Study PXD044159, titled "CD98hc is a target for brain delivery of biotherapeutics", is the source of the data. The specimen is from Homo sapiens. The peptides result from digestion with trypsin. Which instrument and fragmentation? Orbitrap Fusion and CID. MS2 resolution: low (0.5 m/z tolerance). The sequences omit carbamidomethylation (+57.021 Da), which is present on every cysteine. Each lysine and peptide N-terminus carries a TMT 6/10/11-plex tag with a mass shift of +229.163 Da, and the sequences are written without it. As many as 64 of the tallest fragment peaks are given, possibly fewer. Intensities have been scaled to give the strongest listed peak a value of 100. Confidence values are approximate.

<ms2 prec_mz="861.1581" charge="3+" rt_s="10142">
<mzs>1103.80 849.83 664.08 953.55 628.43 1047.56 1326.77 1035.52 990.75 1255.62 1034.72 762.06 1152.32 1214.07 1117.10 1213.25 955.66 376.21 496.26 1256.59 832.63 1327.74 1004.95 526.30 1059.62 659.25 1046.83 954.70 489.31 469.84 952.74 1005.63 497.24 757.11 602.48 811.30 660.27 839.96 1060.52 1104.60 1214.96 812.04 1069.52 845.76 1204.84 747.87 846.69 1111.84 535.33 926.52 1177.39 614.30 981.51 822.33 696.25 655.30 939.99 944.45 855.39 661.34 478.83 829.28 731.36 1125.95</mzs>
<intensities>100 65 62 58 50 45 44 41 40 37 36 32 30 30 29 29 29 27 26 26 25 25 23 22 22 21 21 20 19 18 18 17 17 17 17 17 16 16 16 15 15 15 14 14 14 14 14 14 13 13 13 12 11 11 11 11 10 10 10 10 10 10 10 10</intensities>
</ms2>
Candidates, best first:
1) HGVSCVSLWPGIVQTELLK, 99%
Mods: only the fixed ones | Chemical formula: C112[13C]8H195N27[15N]2O31S | Calculated monoisotopic mass: 2580.4504 Da | Share of listed intensity explained: 45% | Bond coverage: 9 of 18 | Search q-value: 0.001 | Organism: Homo sapiens
Matched peaks: 376.21 (y1); 478.83 (b7 2+); 489.31 (y2); 535.33 (b8 2+); 602.48 (y3); 628.43 (b9 2+); 664.08 (y10 2+); 731.36 (y4); 757.11 (y11 2+); 762.06 (b12 2+); 832.63 (y5); 855.39 (p-H2O 3+); 981.51 (b16-H2O 2+); 990.75 (b16 2+); 1047.56 (b17 2+); 1059.62 (y7); 1060.52 (y7 isotope); 1069.52 (b8); 1103.80 (b18 2+); 1255.62 (b9); 1256.59 (b9 isotope); 1326.77 (y10); 1327.74 (y10 isotope)